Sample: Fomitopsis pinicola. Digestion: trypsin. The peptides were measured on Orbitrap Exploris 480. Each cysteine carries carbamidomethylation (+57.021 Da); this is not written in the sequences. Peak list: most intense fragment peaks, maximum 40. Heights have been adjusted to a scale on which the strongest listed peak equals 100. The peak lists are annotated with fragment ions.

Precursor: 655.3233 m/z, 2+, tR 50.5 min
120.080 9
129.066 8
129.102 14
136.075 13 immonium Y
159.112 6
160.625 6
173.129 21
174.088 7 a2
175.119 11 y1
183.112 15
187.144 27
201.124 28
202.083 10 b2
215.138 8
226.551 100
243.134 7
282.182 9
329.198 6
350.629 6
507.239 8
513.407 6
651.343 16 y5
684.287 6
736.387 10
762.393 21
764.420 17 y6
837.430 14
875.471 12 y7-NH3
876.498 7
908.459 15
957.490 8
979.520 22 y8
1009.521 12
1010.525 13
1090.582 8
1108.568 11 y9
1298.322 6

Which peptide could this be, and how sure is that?
NSESQLYEALR, 99%

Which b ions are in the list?
b2.

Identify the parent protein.
Transcription regulator (DAEQUDRAFT_155799, A0A165RP55, Daedalea quercina), residues 521 to 531 (not unique: other genes encoding it, 1).